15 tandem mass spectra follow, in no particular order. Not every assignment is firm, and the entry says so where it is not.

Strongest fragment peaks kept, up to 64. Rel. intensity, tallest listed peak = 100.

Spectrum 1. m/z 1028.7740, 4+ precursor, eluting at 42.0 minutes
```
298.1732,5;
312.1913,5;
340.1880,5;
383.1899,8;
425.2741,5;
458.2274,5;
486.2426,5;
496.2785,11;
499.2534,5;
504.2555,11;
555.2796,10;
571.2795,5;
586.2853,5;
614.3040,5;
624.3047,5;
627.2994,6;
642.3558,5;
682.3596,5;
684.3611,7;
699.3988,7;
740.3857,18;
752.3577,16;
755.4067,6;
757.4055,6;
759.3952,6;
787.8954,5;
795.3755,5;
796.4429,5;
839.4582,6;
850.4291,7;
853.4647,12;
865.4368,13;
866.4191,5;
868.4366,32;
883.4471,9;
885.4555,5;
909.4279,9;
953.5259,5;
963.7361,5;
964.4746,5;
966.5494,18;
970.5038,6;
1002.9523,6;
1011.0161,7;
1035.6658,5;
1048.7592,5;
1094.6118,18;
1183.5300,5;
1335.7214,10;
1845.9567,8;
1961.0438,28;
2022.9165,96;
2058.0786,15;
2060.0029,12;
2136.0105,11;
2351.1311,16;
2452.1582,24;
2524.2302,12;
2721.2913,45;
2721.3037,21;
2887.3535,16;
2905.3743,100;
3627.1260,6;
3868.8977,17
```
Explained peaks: y3 +H[+57.0215]YK at 504.2555, y5 +YQ at 795.3755, y6 +N at 909.4279, y16 at 2022.9165, y17 +L at 2136.0105, y19 +SQ at 2351.1311, y20 +T at 2452.1582, y23 +PTA at 2721.2913, y25 +PS at 2905.3743, b4 at 425.2741, b7 +LEE at 796.4429, b8 +G at 853.4647, b9 +L at 966.5494, b10 +Q at 1094.6118, y3-H2O at 486.2426, y4-H2O at 614.3040, y16-H2O^2+ at 1002.9523, y25-H2O at 2887.3535, y34-NH3 at 3868.8977, int. IPT at 312.1913, int. PLE at 340.1880, int. PSPT at 383.1899, int. PTATS at 458.2274, int. PSPTAT at 555.2796, int. PTATSQ at 586.2853, int. PTLEEG at 627.2994
Best candidate: IIPTLEEGLQLPSPTATSQLPLESDAVEC[+57.0215]LNYQH[+57.0215]YK, 35%
Measured neutral mass: 4111.067 Da

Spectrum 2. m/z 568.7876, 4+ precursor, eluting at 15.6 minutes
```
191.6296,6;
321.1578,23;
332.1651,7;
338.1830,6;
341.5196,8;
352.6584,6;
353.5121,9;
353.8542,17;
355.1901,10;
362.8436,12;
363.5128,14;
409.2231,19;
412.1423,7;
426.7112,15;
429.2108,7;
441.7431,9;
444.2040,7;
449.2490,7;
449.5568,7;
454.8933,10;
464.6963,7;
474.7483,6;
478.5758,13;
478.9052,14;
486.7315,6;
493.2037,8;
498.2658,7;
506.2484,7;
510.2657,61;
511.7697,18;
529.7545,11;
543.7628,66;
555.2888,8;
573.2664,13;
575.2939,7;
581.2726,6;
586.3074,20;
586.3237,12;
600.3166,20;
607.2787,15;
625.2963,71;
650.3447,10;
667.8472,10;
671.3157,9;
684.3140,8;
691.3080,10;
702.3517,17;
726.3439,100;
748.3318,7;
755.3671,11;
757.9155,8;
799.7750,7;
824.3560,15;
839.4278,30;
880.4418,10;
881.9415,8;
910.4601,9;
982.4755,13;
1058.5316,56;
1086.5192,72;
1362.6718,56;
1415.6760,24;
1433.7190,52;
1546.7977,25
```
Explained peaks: y2 +YR at 338.1830, y3 +A at 409.2231, y4 +T at 510.2657, y5 +D at 625.2963, y6 +T at 726.3439, y7 +I at 839.4278, y8 +A at 910.4601, b5 at 755.3671, b6^2+ +P at 426.7112, b8 +PH at 1086.5192, b8^2+ at 543.7628, b8^3+ at 362.8436, b9^2+ +I at 600.3166, b10 +Y at 1362.6718, b10^3+ at 454.8933, b11 +A at 1433.7190, b11^3+ at 478.5758, b12 +I at 1546.7977, b14^2+ +TD at 881.9415, y2-NH3 at 321.1578, y5-H2O at 607.2787, y12-NH3^2+ at 702.3517, b11-H2O at 1415.6760, a8 at 1058.5316
Best candidate: KRH[+57.0215]EM[+15.9949]PPHIYAITDTAYR, 30%; else K[+57.0215]RHEM[+15.9949]PPHIYAITDTAYR, 20%; else [+57.0215]-KRHEM[+15.9949]PPHIYAITDTAYR, 10%; else KRHE[+57.0215]M[+15.9949]PPHIYAITDTAYR, 10%
Too few site-determining ions to place the modification firmly.
Measured neutral mass: 2271.121 Da

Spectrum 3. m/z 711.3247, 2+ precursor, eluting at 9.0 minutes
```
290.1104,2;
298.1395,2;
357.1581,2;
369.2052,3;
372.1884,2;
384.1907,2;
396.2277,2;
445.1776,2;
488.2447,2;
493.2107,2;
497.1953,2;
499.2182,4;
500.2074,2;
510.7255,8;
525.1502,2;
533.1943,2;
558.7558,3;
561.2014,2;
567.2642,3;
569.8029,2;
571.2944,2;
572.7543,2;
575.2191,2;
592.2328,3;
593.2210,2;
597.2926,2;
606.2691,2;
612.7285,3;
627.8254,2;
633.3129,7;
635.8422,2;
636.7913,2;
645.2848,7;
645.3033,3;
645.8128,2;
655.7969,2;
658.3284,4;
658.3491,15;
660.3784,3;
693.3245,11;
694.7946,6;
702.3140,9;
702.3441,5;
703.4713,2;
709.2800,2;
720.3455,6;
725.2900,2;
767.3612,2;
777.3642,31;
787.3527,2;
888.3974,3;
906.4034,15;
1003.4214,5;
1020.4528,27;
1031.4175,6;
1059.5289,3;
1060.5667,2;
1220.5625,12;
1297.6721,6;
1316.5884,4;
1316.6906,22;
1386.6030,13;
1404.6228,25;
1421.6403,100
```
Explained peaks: y2 +H[+57.0215]R at 369.2052, y4 +TY at 633.3129, y5 +S at 720.3455, y6 +G at 777.3642, y7 +E at 906.4034, y8 +N at 1020.4528, y8^2+ at 510.7255, y9^2+ +I at 567.2642, y10 +S at 1220.5625, b6 at 645.2848, b7 +G at 702.3140, y5-H2O at 702.3441, y7-H2O at 888.3974, y8-NH3 at 1003.4214, y9-NH3^2+ at 558.7558, y11-H2O^2+ at 645.3033, b4-H2O at 384.1907, b5-NH3 at 499.2182, parent at 1421.6403
Best candidate: NSSINEGSTYH[+57.0215]R, 70%
Measured neutral mass: 1420.635 Da

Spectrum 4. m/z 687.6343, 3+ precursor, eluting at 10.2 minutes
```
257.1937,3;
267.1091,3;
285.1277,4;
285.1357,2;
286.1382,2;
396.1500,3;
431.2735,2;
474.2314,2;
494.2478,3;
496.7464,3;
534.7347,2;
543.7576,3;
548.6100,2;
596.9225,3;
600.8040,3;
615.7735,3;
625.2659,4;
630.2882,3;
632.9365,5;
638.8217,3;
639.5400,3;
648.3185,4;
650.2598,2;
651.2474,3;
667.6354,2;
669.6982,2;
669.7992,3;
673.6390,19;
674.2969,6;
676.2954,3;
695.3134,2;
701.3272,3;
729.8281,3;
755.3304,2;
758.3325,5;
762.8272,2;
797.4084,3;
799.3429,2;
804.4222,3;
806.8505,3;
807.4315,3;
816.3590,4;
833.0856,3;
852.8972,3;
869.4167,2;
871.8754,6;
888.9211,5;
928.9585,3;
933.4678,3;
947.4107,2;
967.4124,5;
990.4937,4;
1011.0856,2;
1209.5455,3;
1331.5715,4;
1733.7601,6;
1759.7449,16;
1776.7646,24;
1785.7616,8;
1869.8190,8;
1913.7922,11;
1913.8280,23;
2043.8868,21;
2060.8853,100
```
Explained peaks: y7 at 947.4107, y10^2+ +ER[+0.9840]R at 695.3134, y13 +EEE at 1776.7646, y14 +H at 1913.8280, b2 +FH at 285.1357, b11^2+ at 755.3304, b13 +FE at 1785.7616, y13-NH3 at 1759.7449, parent at 2060.8853
Best candidate: FHEEEER[+0.9840]RHEEFEEK, 20%; else FHEEEERR[+0.9840]HEEFEEK, 10%
Too few site-determining ions to place the modification firmly.
Measured neutral mass: 2059.881 Da

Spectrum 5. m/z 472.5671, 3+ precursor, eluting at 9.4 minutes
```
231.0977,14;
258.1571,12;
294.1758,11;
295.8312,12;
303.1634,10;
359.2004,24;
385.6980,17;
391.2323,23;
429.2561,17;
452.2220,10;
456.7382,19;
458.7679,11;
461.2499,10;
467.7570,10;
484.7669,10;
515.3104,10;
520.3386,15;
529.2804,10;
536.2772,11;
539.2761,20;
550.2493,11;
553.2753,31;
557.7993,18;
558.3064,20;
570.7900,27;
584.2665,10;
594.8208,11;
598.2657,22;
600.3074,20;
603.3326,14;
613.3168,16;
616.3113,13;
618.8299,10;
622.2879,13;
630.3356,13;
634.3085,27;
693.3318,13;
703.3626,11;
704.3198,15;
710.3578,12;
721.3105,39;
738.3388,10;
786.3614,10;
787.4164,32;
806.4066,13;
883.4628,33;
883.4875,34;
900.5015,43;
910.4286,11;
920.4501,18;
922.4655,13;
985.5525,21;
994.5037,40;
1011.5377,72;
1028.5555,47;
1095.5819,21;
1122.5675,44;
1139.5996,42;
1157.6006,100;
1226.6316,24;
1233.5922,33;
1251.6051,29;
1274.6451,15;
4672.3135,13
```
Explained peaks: y3 +PSR at 359.2004, y4 +R at 515.3104, y4^2+ at 258.1571, y5 +D at 630.3356, y6 +R[+0.9840] at 787.4164, y7 +L at 900.5015, y8 +Q at 1028.5555, y9 +E at 1157.6006, b6 at 786.3614, y5-NH3 at 613.3168, y6-NH3^2+ at 385.6980, y7-NH3 at 883.4628, y8-NH3 at 1011.5377, y9-H2O at 1139.5996, y9-NH3^2+ at 570.7900, a2 at 231.0977
Best candidate: EEEQLR[+0.9840]DRPSR, 90%
Elemental formula: C56H94N20O23
Error: -0.4 ppm
Measured neutral mass: 1414.679 Da

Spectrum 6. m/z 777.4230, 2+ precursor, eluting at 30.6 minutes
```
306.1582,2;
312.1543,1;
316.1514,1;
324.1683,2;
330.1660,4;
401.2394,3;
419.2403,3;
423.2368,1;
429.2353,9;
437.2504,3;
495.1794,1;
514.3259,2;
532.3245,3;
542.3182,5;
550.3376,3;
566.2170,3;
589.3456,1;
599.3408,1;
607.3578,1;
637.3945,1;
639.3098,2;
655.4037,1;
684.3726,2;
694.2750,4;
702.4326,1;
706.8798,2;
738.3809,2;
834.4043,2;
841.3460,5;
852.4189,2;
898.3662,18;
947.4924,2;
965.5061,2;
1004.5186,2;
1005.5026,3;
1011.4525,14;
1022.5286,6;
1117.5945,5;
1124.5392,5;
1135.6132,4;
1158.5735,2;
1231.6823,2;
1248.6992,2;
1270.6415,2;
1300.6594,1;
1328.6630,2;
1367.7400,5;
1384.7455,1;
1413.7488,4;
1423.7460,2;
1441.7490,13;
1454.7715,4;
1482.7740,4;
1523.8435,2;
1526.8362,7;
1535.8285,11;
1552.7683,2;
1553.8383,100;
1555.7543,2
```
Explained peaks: none made
Best candidate: not identified
Measured neutral mass: 1552.831 Da

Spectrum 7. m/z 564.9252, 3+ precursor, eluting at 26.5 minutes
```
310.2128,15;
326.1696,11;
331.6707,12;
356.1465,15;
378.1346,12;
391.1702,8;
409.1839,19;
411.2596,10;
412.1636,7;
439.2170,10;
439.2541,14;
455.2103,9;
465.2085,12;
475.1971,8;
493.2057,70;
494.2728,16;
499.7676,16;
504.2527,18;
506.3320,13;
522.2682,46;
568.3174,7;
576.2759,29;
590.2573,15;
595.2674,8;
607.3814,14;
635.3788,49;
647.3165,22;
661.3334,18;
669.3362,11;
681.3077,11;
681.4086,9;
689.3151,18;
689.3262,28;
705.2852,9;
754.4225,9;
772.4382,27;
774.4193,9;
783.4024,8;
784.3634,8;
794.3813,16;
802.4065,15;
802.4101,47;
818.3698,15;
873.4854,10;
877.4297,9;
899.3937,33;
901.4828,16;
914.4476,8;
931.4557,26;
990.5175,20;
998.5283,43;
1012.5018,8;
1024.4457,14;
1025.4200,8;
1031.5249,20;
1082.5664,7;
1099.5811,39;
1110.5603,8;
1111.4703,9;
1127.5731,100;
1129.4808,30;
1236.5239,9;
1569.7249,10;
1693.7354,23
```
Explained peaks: y3 +YEK at 439.2170, y4 +H at 576.2759, y5 +A at 647.3165, y6 +F at 794.3813, y7^2+ +D at 455.2103, y8 +D at 1024.4457, b4 at 409.1839, b5 +I at 522.2682, b6 +F at 669.3362, b7 +D at 784.3634, b8 +D at 899.3937, b4-H2O at 391.1702, b5-H2O at 504.2527, b6-H2O^2+ at 326.1696, a5 at 494.2728
Best candidate: HT[-18.0106]TSIFDDFAHYEK, 35%; else HTT[-18.0106]SIFDDFAHYEK, 35%; else HTTS[-18.0106]IFDDFAHYEK, 20%
Too few site-determining ions to place the modification firmly.
Measured neutral mass: 1691.754 Da

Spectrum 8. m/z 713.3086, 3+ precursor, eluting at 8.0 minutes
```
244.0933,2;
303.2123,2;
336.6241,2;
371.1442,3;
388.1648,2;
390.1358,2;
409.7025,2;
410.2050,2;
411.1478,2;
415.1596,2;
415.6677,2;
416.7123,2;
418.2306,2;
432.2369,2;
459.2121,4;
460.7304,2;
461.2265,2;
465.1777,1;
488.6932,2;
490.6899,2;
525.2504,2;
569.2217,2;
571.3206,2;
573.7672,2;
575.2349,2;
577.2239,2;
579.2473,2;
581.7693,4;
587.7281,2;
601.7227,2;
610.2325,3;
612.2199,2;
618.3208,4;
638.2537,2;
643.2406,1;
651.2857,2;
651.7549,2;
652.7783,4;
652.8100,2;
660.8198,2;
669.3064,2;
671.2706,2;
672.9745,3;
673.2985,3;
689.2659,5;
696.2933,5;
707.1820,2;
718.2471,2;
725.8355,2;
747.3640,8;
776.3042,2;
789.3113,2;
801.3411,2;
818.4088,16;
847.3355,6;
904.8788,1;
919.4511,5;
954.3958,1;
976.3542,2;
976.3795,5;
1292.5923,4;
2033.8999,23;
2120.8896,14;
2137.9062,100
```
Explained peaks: y2 +KR at 303.2123, y5 +GEE at 618.3208, y6 +E at 747.3640, y7 +A at 818.4088, y7^2+ at 409.7025, y8 +T at 919.4511, y10^2+ +NE at 581.7693, b5 at 689.2659, b6 +S at 776.3042, b7 +A at 847.3355, b8 +E at 976.3795, b8^2+ at 488.6932, b10^2+ +NE at 610.2325, b14^2+ at 789.3113, y12-NH3^2+ at 673.2985, b5-NH3^2+ at 336.6241, b10-NH3^2+ at 601.7227, b11-H2O^2+ at 651.7549, parent at 2137.9062
Best candidate: [+27.9949]-RM[+15.9949]QNDSAENETAEGEEKR, 70%
Measured neutral mass: 2136.904 Da

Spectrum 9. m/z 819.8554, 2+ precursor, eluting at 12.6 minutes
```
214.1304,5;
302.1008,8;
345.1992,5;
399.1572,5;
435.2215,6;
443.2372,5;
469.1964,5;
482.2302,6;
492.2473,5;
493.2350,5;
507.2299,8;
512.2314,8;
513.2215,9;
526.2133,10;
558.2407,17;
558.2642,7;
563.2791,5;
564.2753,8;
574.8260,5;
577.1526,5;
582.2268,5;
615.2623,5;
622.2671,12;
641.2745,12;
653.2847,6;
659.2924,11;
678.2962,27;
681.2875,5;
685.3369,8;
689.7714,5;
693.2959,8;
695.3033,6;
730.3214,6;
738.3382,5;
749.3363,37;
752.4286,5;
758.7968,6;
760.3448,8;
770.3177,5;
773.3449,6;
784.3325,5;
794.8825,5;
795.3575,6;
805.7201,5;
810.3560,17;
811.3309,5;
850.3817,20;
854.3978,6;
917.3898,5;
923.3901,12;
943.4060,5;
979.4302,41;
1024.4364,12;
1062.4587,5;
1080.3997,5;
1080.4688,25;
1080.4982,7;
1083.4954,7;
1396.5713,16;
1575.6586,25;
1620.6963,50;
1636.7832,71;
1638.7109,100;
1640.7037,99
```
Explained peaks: y4 at 507.2299, y5 +D at 622.2671, y6 +A at 693.2959, y8 +ET at 923.3901, y9 +T at 1024.4364, y12 +E[+57.0215]DA at 1396.5713, b5 at 615.2623, y4-CH4SO at 443.2372, y5-CH4SO at 558.2642, y12-H2O^2+ at 689.7714, b4-H2O at 526.2133, parent-NH3^2+ at 811.3309
Best candidate: ELE[+57.0215]DATETADAM[+15.9949]NR, 15%; else ELED[+57.0215]ATETADAM[+15.9949]NR, 15%
Too few site-determining ions to place the modification firmly.
Measured neutral mass: 1637.696 Da

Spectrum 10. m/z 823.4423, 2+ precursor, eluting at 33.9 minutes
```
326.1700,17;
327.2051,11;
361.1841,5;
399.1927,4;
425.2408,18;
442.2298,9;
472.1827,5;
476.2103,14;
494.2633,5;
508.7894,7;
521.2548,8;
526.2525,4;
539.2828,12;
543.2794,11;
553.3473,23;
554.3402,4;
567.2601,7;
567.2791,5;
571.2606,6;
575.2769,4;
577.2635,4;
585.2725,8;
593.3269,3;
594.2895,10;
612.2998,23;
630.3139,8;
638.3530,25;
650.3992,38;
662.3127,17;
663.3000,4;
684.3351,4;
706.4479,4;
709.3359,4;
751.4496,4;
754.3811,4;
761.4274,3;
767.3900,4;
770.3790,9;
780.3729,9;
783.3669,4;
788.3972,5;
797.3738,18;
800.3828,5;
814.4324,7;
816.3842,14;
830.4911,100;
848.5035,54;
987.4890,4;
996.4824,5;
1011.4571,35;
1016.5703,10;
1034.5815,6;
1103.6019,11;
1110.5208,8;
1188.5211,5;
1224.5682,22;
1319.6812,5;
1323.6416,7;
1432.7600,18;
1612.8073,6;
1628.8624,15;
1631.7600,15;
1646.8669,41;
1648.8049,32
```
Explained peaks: y5 at 553.3473, y6 +P at 650.3992, y7 +T at 751.4496, y8 +P at 848.5035, y9 +W at 1034.5815, y10 +S[-18.0106] at 1103.6019, y12 +DT at 1319.6812, y13 +L at 1432.7600, b3 +NVL at 327.2051, b4 +D at 442.2298, b5 +T at 543.2794, b6 +S[-18.0106] at 612.2998, b9 +WPT at 996.4824, y8-H2O at 830.4911, y9-H2O at 1016.5703, y9-H2O^2+ at 508.7894, b5-NH3 at 526.2525, b6-H2O at 594.2895, b7-H2O at 780.3729, parent-H2O^2+ at 814.4324, int. DTS[-18.0106]W at 472.1827
Best candidate: NVLDTS[-18.0106]WPTPPPALR, 85%
Elemental formula: C76H116N20O21
Error: +4.6 ppm
Measured neutral mass: 1644.870 Da

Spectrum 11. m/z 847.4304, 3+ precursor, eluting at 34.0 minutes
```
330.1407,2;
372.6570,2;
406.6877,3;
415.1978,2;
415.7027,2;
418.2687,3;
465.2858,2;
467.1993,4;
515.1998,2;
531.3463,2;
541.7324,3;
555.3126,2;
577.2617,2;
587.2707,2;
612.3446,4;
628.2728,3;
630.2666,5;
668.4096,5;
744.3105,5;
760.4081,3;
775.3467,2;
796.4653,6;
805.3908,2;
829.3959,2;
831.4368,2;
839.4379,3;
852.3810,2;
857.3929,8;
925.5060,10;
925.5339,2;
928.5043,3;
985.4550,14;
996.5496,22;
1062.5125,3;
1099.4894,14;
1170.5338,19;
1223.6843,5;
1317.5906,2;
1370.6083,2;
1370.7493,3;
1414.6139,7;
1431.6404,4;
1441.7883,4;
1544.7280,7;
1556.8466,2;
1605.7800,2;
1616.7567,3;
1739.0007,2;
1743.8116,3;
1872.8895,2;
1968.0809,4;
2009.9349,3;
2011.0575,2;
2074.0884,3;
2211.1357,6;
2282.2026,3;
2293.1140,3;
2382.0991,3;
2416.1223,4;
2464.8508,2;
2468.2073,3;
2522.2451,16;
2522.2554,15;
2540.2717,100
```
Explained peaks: y4 at 418.2687, y5 +L at 531.3463, y6 +H at 668.4096, y7 +Q at 796.4653, y8 +E at 925.5060, y9 +A at 996.5496, y10^2+ +L at 555.3126, y11 +N at 1223.6843, y11^2+ at 612.3446, y12 +F at 1370.7493, y13 +A at 1441.7883, y18 at 2074.0884, y19 +H at 2211.1357, y20 +A at 2282.2026, b3 +[+57.0215]-SNA at 330.1407, b4 +H at 467.1993, b5 +Y at 630.2666, b6 +N at 744.3105, b6^2+ at 372.6570, b7 +L at 857.3929, b8 +Q at 985.4550, b9 +N at 1099.4894, b10 +A at 1170.5338, b11 +F at 1317.5906, b12 +N at 1431.6404, b13 +L at 1544.7280, b16 +AEQ at 1872.8895, b17 +H at 2009.9349, b20 +LGL at 2293.1140, b9-NH3^2+ at 541.7324, b10-NH3^2+ at 577.2617, b12-NH3 at 1414.6139, a7 at 829.3959, parent at 2540.2717
Best candidate: [+57.0215]-SNAHYNLQNAFNLAEQHLGLTK, 70%
Measured neutral mass: 2539.269 Da

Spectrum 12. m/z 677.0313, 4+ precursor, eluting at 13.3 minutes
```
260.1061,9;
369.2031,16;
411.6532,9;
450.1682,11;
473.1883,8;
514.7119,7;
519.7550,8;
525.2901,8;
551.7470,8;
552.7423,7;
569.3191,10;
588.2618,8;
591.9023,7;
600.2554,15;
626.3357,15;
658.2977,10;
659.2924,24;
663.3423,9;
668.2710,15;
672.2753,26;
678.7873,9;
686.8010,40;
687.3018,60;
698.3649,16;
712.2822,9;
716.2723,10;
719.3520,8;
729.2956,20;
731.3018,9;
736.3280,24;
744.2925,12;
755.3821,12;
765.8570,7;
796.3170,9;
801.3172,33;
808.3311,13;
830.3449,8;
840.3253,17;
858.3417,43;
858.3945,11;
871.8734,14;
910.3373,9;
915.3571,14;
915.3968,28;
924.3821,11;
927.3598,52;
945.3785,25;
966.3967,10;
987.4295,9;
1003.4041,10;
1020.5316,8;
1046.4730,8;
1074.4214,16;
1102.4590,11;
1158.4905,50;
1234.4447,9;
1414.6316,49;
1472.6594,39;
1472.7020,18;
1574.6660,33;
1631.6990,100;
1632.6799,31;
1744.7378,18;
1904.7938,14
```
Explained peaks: y2 +H[+57.0215]R at 369.2031, y4 +GV at 525.2901, y5 +T at 626.3357, y6 +E at 755.3821, y7 +C[+57.0215] at 915.3968, y9 +NE at 1158.4905, y11^2+ +DV at 686.8010, y12^2+ +V at 736.3280, y13 +C[+57.0215] at 1631.6990, y15^2+ +SE at 924.3821, y16 +G at 1904.7938, b6 at 672.2753, b7 +E at 801.3172, b8 +G at 858.3417, b9 +S at 945.3785, b9^2+ at 473.1883, b10 +E at 1074.4214, b11 +C[+57.0215] at 1234.4447, y14-H2O^2+ at 871.8734, b8-H2O at 840.3253, b9-H2O at 927.3598, b13-NH3^2+ at 716.2723, a8 at 830.3449, int. C[+57.0215]V at 260.1061, y11^2+ isotope at 687.3018
Best candidate: GYHANEEGSEC[+57.0215]VDVNEC[+57.0215]ETGVH[+57.0215]R, 75%
Measured neutral mass: 2704.096 Da

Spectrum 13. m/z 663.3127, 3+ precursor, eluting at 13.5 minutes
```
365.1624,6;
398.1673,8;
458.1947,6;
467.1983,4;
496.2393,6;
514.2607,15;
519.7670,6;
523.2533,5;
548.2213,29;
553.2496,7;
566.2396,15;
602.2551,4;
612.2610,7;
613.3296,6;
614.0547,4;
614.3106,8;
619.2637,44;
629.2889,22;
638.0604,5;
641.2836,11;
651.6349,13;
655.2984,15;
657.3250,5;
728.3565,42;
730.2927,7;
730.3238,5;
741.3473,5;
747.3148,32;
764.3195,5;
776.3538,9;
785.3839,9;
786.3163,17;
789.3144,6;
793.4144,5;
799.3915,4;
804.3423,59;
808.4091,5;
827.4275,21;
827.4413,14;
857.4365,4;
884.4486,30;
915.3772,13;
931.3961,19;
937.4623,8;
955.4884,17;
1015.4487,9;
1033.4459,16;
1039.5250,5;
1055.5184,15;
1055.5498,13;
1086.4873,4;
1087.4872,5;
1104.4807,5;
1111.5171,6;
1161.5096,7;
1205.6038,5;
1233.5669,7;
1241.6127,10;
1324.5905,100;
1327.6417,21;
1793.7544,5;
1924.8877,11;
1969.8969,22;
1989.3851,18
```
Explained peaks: y5 at 548.2213, y6 +A at 619.2637, y7 +Q at 747.3148, y8 +G at 804.3423, y10 +TQ at 1033.4459, y11 +A at 1104.4807, y12 +G at 1161.5096, b5 at 514.2607, b6 +D at 629.2889, b7 +V at 728.3565, b8 +V at 827.4275, b9 +G at 884.4486, b10 +A at 955.4884, b13 +TQG at 1241.6127, y7-NH3 at 730.2927, y7-H2O^2+ at 365.1624, y9-NH3 at 915.3772, y9-NH3^2+ at 458.1947, y10-H2O at 1015.4487, y11-H2O at 1086.4873, b4-NH3 at 398.1673, b6-NH3 at 612.2610, b10-H2O at 937.4623, b11-H2O^2+ at 519.7670, y11-H2O isotope at 1087.4872
Best candidate: DGNKVDVVGATQGQAGS[-18.0106]C[+57.0215]SR, 45%; else DGNKVDVVGATQGQAGSC[+57.0215]S[-18.0106]R, 45%
Too few site-determining ions to place the modification firmly.
Measured neutral mass: 1986.916 Da

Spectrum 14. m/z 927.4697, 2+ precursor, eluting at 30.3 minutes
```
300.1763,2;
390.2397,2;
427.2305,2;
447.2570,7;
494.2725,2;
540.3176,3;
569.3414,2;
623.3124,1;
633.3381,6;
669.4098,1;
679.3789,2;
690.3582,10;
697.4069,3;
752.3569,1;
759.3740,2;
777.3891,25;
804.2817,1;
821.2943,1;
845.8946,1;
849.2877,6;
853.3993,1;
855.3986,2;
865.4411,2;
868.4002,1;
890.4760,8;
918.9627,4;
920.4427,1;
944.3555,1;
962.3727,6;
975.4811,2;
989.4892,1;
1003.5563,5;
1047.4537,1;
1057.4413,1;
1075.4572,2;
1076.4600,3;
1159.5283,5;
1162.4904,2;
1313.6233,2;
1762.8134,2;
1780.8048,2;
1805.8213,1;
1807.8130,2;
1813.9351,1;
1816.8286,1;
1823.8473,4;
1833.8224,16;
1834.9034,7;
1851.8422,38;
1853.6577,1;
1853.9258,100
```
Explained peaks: y8 at 989.4892, b5 at 494.2725, b6 +E at 623.3124, b7 +E at 752.3569, b8 +L at 865.4411, b15-NH3^2+ at 845.8946, parent at 1853.9258
Best candidate: HATALEELSE[+57.0215]QLEQAK, 20%; else HATALEELSEQLE[+57.0215]QAK, 15%
Too few site-determining ions to place the modification firmly.
Measured neutral mass: 1852.925 Da

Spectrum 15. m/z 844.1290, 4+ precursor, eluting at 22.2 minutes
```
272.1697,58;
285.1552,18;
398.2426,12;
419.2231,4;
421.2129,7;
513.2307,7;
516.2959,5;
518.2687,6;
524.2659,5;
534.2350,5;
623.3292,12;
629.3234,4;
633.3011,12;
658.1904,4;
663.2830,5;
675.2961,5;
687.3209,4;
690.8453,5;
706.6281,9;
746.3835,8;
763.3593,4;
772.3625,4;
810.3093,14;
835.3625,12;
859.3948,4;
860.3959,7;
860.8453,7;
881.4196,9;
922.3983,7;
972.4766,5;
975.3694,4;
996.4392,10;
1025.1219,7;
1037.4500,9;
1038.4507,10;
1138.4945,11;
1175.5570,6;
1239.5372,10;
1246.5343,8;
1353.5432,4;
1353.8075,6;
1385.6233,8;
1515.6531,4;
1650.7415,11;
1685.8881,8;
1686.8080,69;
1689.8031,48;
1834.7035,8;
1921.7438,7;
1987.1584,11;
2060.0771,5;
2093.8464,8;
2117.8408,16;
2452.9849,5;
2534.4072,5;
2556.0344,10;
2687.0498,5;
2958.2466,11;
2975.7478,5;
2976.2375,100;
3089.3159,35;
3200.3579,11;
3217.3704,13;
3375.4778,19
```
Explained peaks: y2 +PR at 272.1697, y4 +HD at 524.2659, y5 +V at 623.3292, y7 +EE at 881.4196, y8 +D at 996.4392, y10 +SY at 1246.5343, y15 at 1834.7035, y16 +S at 1921.7438, y18 +PV at 2117.8408, y18^3+ at 706.6281, y22 at 2556.0344, y26 at 2976.2375, y27 +I at 3089.3159, y28 +Q at 3217.3704, b2 +[+57.0215]-VQ at 285.1552, b3 +I at 398.2426, y26-H2O at 2958.2466, y28-NH3 at 3200.3579, int. PVSDN at 513.2307, int. PVSHPD at 633.3011
Best candidate: [+57.0215]-VQIPVSHPDPEPVSDNEDDSYDEEVHDPR, 40%
Measured neutral mass: 3372.487 Da

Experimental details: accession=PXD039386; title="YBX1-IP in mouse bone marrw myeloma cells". Sample organism: Mus musculus. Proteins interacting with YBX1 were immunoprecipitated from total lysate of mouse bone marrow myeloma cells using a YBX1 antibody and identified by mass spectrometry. Sample details: material: bone marrow myeloma cells; treatment: immunoprecipitation with anti-YBX1 antibody; extract: YBX1 immunoprecipitate, in-gel trypsin digest. The proteins underwent trypsin digestion. MS instrument: Q Exactive HF | fragmentation: CID.